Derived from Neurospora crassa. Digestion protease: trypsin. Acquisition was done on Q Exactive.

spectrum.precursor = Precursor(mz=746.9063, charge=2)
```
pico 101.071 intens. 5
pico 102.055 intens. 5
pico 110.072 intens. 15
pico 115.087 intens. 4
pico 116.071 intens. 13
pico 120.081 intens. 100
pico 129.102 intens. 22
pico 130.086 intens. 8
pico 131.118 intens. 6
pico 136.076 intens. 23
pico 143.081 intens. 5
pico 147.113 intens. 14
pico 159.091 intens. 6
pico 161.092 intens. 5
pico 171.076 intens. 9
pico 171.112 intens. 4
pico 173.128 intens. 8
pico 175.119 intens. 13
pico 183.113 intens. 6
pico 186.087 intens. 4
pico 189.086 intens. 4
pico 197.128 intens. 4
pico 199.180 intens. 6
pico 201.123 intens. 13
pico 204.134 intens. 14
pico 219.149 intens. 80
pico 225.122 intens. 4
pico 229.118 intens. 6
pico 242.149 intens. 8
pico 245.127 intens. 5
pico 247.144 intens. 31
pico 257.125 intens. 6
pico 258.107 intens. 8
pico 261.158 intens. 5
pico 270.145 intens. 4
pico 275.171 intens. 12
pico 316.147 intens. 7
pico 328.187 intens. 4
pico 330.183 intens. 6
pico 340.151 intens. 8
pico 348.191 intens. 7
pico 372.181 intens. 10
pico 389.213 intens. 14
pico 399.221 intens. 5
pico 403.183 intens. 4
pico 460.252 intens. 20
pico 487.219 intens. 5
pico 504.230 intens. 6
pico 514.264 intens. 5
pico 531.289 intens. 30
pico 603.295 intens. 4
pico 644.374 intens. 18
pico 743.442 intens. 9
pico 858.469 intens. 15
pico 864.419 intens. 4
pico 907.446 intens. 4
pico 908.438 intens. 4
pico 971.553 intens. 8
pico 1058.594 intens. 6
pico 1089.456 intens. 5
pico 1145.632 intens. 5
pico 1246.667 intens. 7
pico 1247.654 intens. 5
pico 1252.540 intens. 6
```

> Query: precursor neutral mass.
1491.798 Da, the result of (m/z minus 1.00728) times 2.

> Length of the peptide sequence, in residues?
The peptide has 15 residues.

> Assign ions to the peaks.
y1 = 147.113 | y2 = 204.134 | y3 = 275.171 | y4 = 389.213 | y5 = 460.252 | y6 = 531.289 | y7 = 644.374 | y8 = 743.442 | y9 = 858.469 | y10 = 971.553 | y11 = 1058.594 | y13 = 1246.667 | b2 = 247.144 | b3 = 348.191 | y1-H2O = 129.102 | y1-NH3 = 130.086 | y6-NH3 = 514.264 | b3-H2O = 330.183 | a2 = 219.149 | int. AA-CO = 115.087 | int. AA = 143.081 | int. TS-CO = 161.092 | int. TS-H2O = 171.076 | int. VT-CO = 173.128 | int. VT-H2O = 183.113 | int. AN = 186.087 | int. TS = 189.086 | int. VT = 201.123 | int. LD = 229.118 | int. AAN = 257.125 | int. LDV = 328.187 | int. DVIA = 399.221 | int. SSLD = 403.183 | immonium F = 120.081

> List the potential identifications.
FVTSSLDVIAANAGK
Confidence: almost certain

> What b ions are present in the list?
b2 and b3.

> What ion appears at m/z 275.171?
The peak at m/z 275.171 is the ion y3, which here means the last 3 residues (AGK), charge 1+.